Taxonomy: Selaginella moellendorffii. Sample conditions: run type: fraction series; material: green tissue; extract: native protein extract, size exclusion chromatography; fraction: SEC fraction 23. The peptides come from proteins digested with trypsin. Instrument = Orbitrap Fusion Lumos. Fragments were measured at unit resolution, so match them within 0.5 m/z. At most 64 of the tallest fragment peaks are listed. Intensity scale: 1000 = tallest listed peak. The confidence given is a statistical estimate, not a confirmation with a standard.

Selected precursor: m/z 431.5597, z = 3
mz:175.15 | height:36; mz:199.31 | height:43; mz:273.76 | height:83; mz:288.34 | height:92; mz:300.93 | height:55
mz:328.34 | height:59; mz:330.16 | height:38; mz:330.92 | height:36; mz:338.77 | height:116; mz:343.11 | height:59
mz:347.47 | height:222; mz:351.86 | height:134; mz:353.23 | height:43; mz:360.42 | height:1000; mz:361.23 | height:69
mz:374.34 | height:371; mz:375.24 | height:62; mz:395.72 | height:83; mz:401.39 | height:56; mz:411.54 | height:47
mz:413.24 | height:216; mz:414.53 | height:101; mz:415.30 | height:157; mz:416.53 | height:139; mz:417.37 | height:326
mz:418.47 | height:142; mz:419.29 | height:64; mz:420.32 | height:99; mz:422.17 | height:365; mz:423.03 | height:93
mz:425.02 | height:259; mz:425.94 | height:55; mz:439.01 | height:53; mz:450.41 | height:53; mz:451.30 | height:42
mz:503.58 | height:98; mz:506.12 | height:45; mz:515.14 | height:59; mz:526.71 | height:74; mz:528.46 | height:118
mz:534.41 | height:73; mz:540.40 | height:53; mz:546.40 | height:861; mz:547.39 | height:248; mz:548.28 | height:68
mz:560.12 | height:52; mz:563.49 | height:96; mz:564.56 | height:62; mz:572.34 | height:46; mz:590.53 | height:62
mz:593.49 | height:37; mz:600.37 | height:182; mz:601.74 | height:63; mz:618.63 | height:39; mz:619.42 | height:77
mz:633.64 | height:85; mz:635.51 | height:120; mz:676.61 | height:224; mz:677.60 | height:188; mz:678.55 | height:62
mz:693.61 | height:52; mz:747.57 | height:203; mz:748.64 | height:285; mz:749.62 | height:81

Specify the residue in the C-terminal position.
Arginine, i.e. R.

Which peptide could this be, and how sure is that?
KIGDWFEELR
Confidence in the match: confident, 99%

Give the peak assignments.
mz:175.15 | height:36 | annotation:y1; mz:199.31 | height:43 | annotation:?; mz:273.76 | height:83 | annotation:y4 2+; mz:288.34 | height:92 | annotation:y2; mz:300.93 | height:55 | annotation:b5 2+
mz:328.34 | height:59 | annotation:?; mz:330.16 | height:38 | annotation:?; mz:330.92 | height:36 | annotation:?; mz:338.77 | height:116 | annotation:?; mz:343.11 | height:59 | annotation:?
mz:347.47 | height:222 | annotation:y5 2+; mz:351.86 | height:134 | annotation:?; mz:353.23 | height:43 | annotation:?; mz:360.42 | height:1000 | annotation:?; mz:361.23 | height:69 | annotation:?
mz:374.34 | height:371 | annotation:b6 2+; mz:375.24 | height:62 | annotation:?; mz:395.72 | height:83 | annotation:?; mz:401.39 | height:56 | annotation:?; mz:411.54 | height:47 | annotation:?
mz:413.24 | height:216 | annotation:?; mz:414.53 | height:101 | annotation:?; mz:415.30 | height:157 | annotation:?; mz:416.53 | height:139 | annotation:?; mz:417.37 | height:326 | annotation:y3
mz:418.47 | height:142 | annotation:?; mz:419.29 | height:64 | annotation:?; mz:420.32 | height:99 | annotation:?; mz:422.17 | height:365 | annotation:?; mz:423.03 | height:93 | annotation:?
mz:425.02 | height:259 | annotation:?; mz:425.94 | height:55 | annotation:?; mz:439.01 | height:53 | annotation:b7 2+; mz:450.41 | height:53 | annotation:?; mz:451.30 | height:42 | annotation:?
mz:503.58 | height:98 | annotation:b8 2+; mz:506.12 | height:45 | annotation:?; mz:515.14 | height:59 | annotation:?; mz:526.71 | height:74 | annotation:?; mz:528.46 | height:118 | annotation:?
mz:534.41 | height:73 | annotation:?; mz:540.40 | height:53 | annotation:?; mz:546.40 | height:861 | annotation:y4; mz:547.39 | height:248 | annotation:y4 M+1; mz:548.28 | height:68 | annotation:?
mz:560.12 | height:52 | annotation:?; mz:563.49 | height:96 | annotation:?; mz:564.56 | height:62 | annotation:?; mz:572.34 | height:46 | annotation:?; mz:590.53 | height:62 | annotation:?
mz:593.49 | height:37 | annotation:?; mz:600.37 | height:182 | annotation:b5; mz:601.74 | height:63 | annotation:?; mz:618.63 | height:39 | annotation:?; mz:619.42 | height:77 | annotation:?
mz:633.64 | height:85 | annotation:?; mz:635.51 | height:120 | annotation:?; mz:676.61 | height:224 | annotation:?; mz:677.60 | height:188 | annotation:?; mz:678.55 | height:62 | annotation:?
mz:693.61 | height:52 | annotation:y5; mz:747.57 | height:203 | annotation:b6; mz:748.64 | height:285 | annotation:?; mz:749.62 | height:81 | annotation:?

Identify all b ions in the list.
b5, b6, b7 and b8.